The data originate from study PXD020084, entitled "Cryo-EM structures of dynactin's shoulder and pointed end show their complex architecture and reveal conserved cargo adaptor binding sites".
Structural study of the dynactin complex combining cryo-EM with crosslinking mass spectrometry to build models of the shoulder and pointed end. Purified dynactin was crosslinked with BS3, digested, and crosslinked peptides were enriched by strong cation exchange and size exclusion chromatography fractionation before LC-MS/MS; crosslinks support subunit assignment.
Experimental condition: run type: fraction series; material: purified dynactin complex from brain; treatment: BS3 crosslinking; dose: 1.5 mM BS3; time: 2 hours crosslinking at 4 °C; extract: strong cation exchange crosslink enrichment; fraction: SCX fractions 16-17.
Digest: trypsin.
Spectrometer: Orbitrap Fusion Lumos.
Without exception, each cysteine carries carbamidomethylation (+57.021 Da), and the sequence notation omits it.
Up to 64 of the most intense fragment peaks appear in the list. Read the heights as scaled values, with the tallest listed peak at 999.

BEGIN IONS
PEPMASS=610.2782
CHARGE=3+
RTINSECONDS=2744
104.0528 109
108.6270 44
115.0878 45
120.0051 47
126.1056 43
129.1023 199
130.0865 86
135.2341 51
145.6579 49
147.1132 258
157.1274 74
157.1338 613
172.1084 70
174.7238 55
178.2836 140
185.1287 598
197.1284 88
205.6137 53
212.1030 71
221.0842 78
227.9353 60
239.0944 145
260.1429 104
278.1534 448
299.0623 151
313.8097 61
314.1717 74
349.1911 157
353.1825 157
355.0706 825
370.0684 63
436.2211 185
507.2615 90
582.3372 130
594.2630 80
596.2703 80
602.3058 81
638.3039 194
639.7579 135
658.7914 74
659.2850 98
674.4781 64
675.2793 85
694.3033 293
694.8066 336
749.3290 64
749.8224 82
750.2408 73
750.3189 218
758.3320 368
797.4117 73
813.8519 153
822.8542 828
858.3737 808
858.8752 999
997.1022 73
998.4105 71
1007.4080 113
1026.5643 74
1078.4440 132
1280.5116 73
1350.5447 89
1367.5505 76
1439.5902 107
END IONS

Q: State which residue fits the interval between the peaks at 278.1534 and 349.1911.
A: Between the peaks lies a gap of 71.0377, matching alanine (A), for which the residue mass is 71.0371.

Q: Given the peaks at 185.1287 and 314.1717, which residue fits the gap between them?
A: The observed gap, 129.0430, agrees with the residue mass of glutamate (E), 129.0426.

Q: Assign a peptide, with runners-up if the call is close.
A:
#1 LAEQAERYDDMASAMK, very strong

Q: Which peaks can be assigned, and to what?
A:
mz,ion
147.1132,y(1)
278.1534,y(2)
349.1911,y(3)
436.2211,y(4)
507.2615,y(5)
638.3039,y(6)
594.2630,y(10)^2+
658.7914,y(11)^2+
694.3033,y(12)^2+
758.3320,y(13)^2+
822.8542,y(14)^2+
858.3737,y(15)^2+
185.1287,b(2)
314.1717,b(3)
596.2703,b(10)^2+
129.1023,y(1)-H2O
130.0865,y(1)-NH3
260.1429,y(2)-H2O
749.3290,y(13)-H2O^2+
749.8224,y(13)-NH3^2+
813.8519,y(14)-H2O^2+
157.1338,a(2)
104.0528,imm. M
694.8066,y(12)^2+ iso1
858.8752,y(15)^2+ iso1

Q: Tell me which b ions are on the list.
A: b2, b3 and b10.

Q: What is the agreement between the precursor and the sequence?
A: Compared with the calculated m/z (610.2783), the error amounts to -0.2 ppm.

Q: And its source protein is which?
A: 14-3-3 protein eta (YWHAH, Q04917), residues 13 to 28.

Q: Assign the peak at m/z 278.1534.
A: That's y(2) at m/z 278.1534, in other words the last 2 residues (MK), charge 1+.